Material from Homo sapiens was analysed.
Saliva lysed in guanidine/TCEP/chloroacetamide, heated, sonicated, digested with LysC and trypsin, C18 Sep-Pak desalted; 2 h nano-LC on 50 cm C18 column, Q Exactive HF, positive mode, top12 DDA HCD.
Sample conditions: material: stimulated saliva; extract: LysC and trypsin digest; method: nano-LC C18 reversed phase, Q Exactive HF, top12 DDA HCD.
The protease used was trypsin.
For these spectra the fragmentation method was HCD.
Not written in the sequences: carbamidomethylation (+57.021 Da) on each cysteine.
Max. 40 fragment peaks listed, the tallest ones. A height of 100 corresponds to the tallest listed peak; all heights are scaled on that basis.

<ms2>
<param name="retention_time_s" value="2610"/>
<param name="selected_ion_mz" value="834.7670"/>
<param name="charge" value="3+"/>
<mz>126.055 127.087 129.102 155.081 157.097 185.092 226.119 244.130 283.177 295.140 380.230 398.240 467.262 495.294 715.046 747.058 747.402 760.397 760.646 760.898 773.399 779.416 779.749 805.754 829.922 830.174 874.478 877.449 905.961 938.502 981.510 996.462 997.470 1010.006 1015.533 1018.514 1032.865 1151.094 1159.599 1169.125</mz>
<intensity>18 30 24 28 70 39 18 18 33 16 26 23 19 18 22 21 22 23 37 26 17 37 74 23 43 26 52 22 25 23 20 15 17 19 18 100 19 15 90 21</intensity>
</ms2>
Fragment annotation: 398.240 (y4+), 495.294 (y5+), 874.478 (y9+), 877.449 (y17++), 905.961 (y18++), 1018.514 (y20++), 1159.599 (y23++), 773.399 (y23+++), 805.754 (y24+++), 185.092 (b2+), 467.262 (b5+), 129.102 (y1-H2O+), 283.177 (y3-H2O+), 380.230 (y4-H2O+), 760.397 (y8-NH3+), 1010.006 (y20-NH3++), 1151.094 (y23-NH3++), 157.097 (a2+), 127.087 (int. PG-CO), 155.081 (int. PG), 226.119 (int. PQ), 244.130 (int. N[+0.9840]K)
Match: SPPGKPQGPPQQEGN[+0.9840]KPQGPPPPGK [35%] or SPPGKPQGPPQQ[+0.9840]EGNKPQGPPPPGK [30%] or SPPGKPQGPPQ[+0.9840]QEGNKPQGPPPPGK [25%]
Too few site-determining ions to place the modification firmly.